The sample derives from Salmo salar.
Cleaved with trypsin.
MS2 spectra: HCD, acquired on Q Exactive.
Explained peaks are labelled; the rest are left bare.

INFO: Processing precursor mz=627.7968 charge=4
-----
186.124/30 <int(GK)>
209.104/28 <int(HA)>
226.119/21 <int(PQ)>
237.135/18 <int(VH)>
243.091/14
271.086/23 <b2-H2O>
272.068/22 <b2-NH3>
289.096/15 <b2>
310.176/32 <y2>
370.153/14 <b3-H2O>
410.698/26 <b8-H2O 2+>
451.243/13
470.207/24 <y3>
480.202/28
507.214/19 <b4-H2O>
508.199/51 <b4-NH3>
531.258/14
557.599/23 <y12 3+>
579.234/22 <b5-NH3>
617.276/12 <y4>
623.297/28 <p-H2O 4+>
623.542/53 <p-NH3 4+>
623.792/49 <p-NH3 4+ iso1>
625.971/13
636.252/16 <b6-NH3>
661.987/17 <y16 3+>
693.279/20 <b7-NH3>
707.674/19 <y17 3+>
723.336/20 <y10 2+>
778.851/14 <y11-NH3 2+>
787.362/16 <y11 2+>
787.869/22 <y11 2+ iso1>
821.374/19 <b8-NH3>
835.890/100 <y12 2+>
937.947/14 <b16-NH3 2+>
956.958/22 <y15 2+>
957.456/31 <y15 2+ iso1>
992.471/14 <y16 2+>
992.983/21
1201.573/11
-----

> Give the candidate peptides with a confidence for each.
QC(cam)VHAGGKPQQWRTEQFC(cam)YK, confident, 99%

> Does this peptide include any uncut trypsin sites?
1, after R13.

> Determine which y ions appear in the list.
y2, y3, y4, y10, y11, y12, y15, y16 and y17.

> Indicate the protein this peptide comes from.
Mucin-5AC (LOC106587440, A0A1S3PUH5), residues 295 to 314.

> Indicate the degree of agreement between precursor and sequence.
The m/z calculates to 627.7969, so the error is -0.2 ppm.